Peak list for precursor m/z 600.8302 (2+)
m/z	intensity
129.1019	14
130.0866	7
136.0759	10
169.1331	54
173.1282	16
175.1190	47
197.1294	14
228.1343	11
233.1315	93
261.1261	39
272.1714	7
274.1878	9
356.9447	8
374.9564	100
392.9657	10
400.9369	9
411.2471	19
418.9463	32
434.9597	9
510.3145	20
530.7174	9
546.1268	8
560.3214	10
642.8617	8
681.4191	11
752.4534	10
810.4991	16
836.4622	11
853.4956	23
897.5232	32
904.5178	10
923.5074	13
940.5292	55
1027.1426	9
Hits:
* M(+15.99)LSTAK(+43.01)VHVR | 90%
Molecular formula: C50H89N17O15S | Theoretical neutral mass: 1199.6445 Da | Matched intensity: 47% | Bonds covered: 8 of 9 | Residues whose order the peaks leave open: M1-L2
Assigned peaks: 175.1190 -> y1 | 274.1878 -> y2 | 411.2471 -> y3 | 510.3145 -> y4 | 681.4191 -> y5 | 752.4534 -> y6 | 853.4956 -> y7 | 940.5292 -> y8 | 261.1261 -> b2 | 923.5074 -> y8-NH3 | 197.1294 -> b2-CH4SO | 233.1315 -> a2

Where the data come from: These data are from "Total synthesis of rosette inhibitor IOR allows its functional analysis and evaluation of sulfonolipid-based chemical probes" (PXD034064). Photoaffinity probe (7.5 µM) labelling with UV crosslinking, then click chemistry to biotin-TAMRA. Streptavidin enrichment with on-bead trypsin/Lys-C digestion, or in-gel digestion. Nano-LC on a 50 cm C18 column, DDA on Q Exactive Plus/HF. The protease here was trypsin.